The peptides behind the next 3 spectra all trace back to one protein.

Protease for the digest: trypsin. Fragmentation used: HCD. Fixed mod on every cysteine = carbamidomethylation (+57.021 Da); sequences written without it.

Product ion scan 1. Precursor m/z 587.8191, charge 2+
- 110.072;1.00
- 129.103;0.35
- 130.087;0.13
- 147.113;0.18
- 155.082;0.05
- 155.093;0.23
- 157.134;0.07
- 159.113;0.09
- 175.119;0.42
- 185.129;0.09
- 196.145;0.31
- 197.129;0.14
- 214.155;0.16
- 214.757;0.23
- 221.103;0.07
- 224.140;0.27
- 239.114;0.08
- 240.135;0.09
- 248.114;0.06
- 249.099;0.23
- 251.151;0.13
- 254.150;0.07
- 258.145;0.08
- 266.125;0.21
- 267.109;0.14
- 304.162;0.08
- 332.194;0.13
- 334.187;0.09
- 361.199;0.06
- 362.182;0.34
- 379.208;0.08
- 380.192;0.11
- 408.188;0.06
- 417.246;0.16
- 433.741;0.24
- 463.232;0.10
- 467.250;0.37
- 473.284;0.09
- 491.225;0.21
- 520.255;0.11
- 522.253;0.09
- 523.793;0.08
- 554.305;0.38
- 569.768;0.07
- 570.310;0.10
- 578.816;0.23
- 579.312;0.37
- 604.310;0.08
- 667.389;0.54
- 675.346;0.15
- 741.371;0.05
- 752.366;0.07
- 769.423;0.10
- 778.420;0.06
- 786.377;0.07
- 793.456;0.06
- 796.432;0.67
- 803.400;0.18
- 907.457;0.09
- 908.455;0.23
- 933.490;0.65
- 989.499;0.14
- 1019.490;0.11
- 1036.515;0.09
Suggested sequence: QLHELHLER (confidence 0.99)
Peaks accounted for: {"y1": 175.119, "y2": 304.162, "y3": 417.246, "y4": 554.305, "y5": 667.389, "y6": 796.432, "y7": 933.490, "y7(2+)": 467.250, "y8(2+)": 523.793, "b3": 379.208, "y6-H2O": 778.420, "b2-H2O": 224.140, "b3-H2O": 361.199, "b3-NH3": 362.182, "b4-NH3": 491.225, "b5-NH3": 604.310, "b6-NH3": 741.371, "a2": 214.155, "p-H2O(2+)": 578.816, "p-NH3(2+)": 579.312, "int. HE-CO": 239.114, "int. HE-H2O": 249.099, "int. LH": 251.151, "int. HE": 267.109, "int. LHE": 380.192, "H immonium": 110.072}

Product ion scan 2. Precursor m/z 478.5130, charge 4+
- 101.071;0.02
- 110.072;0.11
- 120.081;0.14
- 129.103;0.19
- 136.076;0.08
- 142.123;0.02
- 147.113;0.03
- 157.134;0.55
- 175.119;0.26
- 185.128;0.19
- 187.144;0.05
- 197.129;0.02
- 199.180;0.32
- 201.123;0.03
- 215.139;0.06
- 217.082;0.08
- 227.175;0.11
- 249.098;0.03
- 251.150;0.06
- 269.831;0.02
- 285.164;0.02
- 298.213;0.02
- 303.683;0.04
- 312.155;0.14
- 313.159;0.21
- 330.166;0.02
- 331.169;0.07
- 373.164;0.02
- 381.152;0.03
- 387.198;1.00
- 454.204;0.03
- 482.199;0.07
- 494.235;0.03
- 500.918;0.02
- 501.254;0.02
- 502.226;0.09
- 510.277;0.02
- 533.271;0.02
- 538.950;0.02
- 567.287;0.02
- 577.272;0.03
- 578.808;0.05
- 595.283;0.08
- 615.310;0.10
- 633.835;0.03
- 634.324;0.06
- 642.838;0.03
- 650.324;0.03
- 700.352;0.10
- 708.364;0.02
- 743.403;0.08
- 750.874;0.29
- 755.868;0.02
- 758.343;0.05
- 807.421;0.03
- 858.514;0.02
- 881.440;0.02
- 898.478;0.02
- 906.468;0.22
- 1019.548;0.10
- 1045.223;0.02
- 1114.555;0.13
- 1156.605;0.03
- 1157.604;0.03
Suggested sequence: ALLLTDQHLYKLDPDR (confidence 0.99)
Peaks accounted for: {"y1": 175.119, "y3": 387.198, "y4": 502.226, "y5": 615.310, "y6": 743.403, "y7": 906.468, "y8": 1019.548, "y8(2+)": 510.277, "y9": 1156.605, "y9(2+)": 578.808, "y10(2+)": 642.838, "y11(2+)": 700.352, "y12(2+)": 750.874, "y12(3+)": 500.918, "y13(2+)": 807.421, "b2": 185.128, "b3": 298.213, "y10-H2O(2+)": 633.835, "y10-NH3(2+)": 634.324, "a2": 157.134, "int. LT-CO": 187.144, "int. LT-H2O": 197.129, "int. LL-CO": 199.180, "int. LT": 215.139, "int. TD": 217.082, "int. LL": 227.175, "int. HL": 251.150, "int. LTD-H2O": 312.155, "int. LTD": 330.166, "int. DQH": 381.152, "int. TDQH": 482.199, "int. DQHL": 494.235, "Q immonium": 101.071, "H immonium": 110.072, "Y immonium": 136.076, "y12(3+) iso1": 501.254, "y9 iso1": 1157.604}

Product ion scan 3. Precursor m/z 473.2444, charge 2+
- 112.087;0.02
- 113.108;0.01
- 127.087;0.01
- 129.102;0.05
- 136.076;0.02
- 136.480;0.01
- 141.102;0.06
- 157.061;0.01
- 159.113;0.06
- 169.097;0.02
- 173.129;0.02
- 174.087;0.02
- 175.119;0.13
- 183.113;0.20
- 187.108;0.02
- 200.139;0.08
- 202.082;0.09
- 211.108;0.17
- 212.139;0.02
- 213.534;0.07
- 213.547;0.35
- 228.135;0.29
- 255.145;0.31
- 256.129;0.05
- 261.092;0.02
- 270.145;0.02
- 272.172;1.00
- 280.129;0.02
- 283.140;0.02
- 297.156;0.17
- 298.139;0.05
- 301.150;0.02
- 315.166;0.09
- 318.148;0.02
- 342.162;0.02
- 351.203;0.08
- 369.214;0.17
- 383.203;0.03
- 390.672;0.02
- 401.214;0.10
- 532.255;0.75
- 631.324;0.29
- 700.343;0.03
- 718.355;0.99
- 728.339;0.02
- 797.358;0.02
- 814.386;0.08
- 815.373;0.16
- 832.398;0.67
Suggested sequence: INSVMEPR (confidence 0.99)
Peaks accounted for: {"y1": 175.119, "y2": 272.172, "y3": 401.214, "y4": 532.255, "y5": 631.324, "y6": 718.355, "y7": 832.398, "b2": 228.135, "b3": 315.166, "y2-NH3": 255.145, "y3-H2O": 383.203, "y6-H2O": 700.343, "y7-H2O": 814.386, "y7-NH3": 815.373, "b2-NH3": 211.108, "b3-H2O": 297.156, "b3-NH3": 298.139, "a2": 200.139, "int. SV-CO": 159.113, "int. SV-H2O": 169.097, "int. NS-CO": 174.087, "int. SV": 187.108, "int. NS": 202.082, "int. ME": 261.092, "int. NSV-H2O": 283.140, "int. NSV": 301.150, "int. SVM": 318.148, "R-NH3 immonium": 112.087}

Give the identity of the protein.
Unconventional myosin-Ig (MYO1G, B0I1T2, Homo sapiens).

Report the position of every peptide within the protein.
QLHELHLER (215-223), INSVMEPR (371-378), ALLLTDQHLYKLDPDR (888-903).

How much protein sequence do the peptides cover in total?
Coverage: 33 of 1018 residues, 3%.